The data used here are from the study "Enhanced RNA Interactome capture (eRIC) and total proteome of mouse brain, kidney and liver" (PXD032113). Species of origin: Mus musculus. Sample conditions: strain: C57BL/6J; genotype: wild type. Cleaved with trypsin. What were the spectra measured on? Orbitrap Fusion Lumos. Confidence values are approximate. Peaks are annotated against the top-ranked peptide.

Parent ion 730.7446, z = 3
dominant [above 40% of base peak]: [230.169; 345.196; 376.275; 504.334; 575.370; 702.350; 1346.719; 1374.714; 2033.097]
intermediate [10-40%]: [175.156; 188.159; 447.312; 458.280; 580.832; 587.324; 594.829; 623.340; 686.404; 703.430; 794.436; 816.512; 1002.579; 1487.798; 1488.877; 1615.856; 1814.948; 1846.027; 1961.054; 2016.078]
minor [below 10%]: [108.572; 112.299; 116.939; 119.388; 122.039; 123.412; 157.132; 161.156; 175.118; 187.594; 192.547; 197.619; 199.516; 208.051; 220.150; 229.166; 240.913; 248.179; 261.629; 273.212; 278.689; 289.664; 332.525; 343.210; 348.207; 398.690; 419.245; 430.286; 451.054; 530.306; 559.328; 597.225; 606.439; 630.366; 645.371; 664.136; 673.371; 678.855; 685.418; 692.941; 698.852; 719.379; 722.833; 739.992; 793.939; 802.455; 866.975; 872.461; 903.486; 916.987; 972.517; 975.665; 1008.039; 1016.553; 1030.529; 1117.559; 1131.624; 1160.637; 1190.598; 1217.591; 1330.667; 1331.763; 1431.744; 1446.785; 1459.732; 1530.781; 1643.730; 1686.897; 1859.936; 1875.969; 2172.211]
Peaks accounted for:
376.275,y1
447.312,y2
504.334,y3
575.370,y4
703.430,y5
816.512,y6
1002.579,y8
1131.624,y9
1488.877,y10
802.455,y11^2
866.975,y12^2
1846.027,y13
345.196,b1
458.280,b2
587.324,b3
702.350,b4
530.306,b5^2
594.829,b6^2
623.340,b7^2
1374.714,b8
1487.798,b9
1615.856,b10
1686.897,b11
872.461,b12^2
1814.948,b13
686.404,y5-17
793.939,y11-17^2
678.855,b8-18^2
430.286,a2
559.328,a3
1346.719,a8
673.371,K[TMT6plex]EGE internal
230.169,tag ion
Possible peptides:
1. [TMT6plex]-DLEDK[TMT6plex]EGEIQAGAK[TMT6plex], probability 99%
PTMs: a TMT 6/10/11-plex tag on the N-terminus, a TMT 6/10/11-plex tag on K5 and a TMT 6/10/11-plex tag on K14
Theoretical neutral mass: 2189.2148 Da
Mass error: -1.3 ppm
Measured neutral mass: 2189.212 Da
Order not shown by the fragments: none